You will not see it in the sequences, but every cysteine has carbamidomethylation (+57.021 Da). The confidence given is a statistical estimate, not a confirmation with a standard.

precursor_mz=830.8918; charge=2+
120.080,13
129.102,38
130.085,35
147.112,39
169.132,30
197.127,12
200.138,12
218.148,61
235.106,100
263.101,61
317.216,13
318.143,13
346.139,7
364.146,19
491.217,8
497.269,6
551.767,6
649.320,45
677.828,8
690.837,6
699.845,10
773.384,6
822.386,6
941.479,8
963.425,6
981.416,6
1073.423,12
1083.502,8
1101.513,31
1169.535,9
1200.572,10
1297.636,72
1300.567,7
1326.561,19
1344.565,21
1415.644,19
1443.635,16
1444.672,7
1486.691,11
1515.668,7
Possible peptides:
#1 DFTPVCTTELGTVAK, carrying a sodium ion in place of a proton (+21.982 Da) at an undetermined site: highly likely, 90%
Source protein: Peroxiredoxin (bcp3, A0A0K2GCR5)
Organism: Nitrospira moscoviensis
Identified fragments: imm. F 120.080 | y1-H2O 129.102 | y1-NH3 130.085 | y1 147.112 | int. PV-CO 169.132 | int. PV 197.127 | y2-H2O 200.138 | y2 218.148 | a2 235.106 | b2 263.101 | y3 317.216 | b3-H2O 346.139 | b3 364.146 | y12^2+ 649.320 | y13-H2O^2+ 690.837 | y13^2+ 699.845 | y14^2+ 773.384 | p-NH3^2+ 822.386 | y9 941.479 | b9 1073.423 | y10-H2O 1083.502 | y10 1101.513 | y11 1200.572 | y12 1297.636 | b12-H2O 1326.561 | b12 1344.565 | a13 1415.644 | b13 1443.635

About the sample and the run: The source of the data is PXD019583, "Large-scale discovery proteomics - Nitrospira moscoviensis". The analysed material came from Nitrospira moscoviensis. The sample: run type: fraction series; strain: M-1; genome: NZ_CP011801.1; material: cells; medium: NOB mineral salts medium with nitrite; setting: membrane bioreactor, steady state; extract: soluble protein fraction, high pH reversed-phase fractionated; fraction: high pH fraction 4. Protease for the digest: trypsin. MS used: Q Exactive.